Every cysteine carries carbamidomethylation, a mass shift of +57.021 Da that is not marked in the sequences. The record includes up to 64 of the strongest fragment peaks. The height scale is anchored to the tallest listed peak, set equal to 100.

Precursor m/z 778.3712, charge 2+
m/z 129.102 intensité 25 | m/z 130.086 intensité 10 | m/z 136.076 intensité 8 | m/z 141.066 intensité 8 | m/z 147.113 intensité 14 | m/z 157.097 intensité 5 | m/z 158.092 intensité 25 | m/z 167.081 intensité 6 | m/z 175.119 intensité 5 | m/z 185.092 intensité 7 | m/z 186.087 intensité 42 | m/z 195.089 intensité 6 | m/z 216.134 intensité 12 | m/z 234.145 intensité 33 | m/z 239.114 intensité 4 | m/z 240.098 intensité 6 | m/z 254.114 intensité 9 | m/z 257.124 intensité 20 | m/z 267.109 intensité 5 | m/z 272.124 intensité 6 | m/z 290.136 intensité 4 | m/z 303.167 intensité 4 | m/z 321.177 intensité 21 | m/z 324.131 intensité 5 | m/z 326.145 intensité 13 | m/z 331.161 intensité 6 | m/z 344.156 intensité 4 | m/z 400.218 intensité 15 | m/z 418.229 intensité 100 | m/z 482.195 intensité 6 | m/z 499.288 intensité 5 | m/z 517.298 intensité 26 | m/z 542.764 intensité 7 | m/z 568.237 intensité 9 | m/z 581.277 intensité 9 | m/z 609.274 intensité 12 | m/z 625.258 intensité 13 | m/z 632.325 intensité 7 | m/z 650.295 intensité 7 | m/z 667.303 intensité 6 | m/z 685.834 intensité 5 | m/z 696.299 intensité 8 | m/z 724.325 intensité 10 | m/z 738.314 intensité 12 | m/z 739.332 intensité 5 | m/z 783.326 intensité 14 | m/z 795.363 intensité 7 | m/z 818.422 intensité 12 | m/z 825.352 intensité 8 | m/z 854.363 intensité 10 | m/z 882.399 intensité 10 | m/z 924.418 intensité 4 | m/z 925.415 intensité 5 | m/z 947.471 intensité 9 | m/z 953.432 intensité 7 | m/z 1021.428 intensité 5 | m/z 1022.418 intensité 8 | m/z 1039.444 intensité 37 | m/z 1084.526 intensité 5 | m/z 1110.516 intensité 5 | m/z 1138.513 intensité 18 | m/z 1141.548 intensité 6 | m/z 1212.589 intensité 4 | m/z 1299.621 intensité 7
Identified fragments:
129.102 → y1-H2O+
130.086 → y1-NH3+
147.113 → y1+
157.097 → internal-PS-CO
158.092 → a2+
167.081 → internal-PS-H2O
185.092 → internal-PS
186.087 → b2+
195.089 → internal-GH
216.134 → y2-H2O+
234.145 → y2+
239.114 → b3-H2O+
240.098 → b3-NH3+
254.114 → internal-PSS-H2O
257.124 → b3+
267.109 → internal-HE
272.124 → internal-PSS
303.167 → y3-H2O+
321.177 → y3+
324.131 → internal-GHE
326.145 → b4-H2O+
344.156 → b4+
400.218 → y4-H2O+
418.229 → y4+
499.288 → y5-H2O+
517.298 → y5+
542.764 → y10++
581.277 → a7+
609.274 → b7+
632.325 → y6+
685.834 → y14++
738.314 → b8+
818.422 → y8+
825.352 → b9+
924.418 → b10+
925.415 → b10+ isotope
947.471 → y9+
1021.428 → b11-H2O+
1022.418 → b11-NH3+
1039.444 → b11+
1084.526 → y10+
1110.516 → a12+
1138.513 → b12+
1141.548 → y11+
1212.589 → y12+
1299.621 → y13+
Possible identities:
1. NAASAGHESVDVPSSK (near certain)
PTMs: none; Molecular formula: C63H102N20O26; Calculated mass: 1554.7274 Da; Intensity explained: 81%; Bond coverage: 14 of 15; Organism: Treponema denticola; Precursor neutral mass: 1554.728 Da

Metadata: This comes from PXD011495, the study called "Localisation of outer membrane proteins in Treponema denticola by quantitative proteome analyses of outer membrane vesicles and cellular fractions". Source species: Treponema denticola ATCC 35405. SDS-PAGE for 6 min, in-gel trypsin digestion, Orbitrap (Q Exactive) LC-MS/MS, label-free quantification with MaxQuant. The sample: strain: ATCC 35405. Digestion of the proteins employed trypsin. Mass spectrometer: Q Exactive.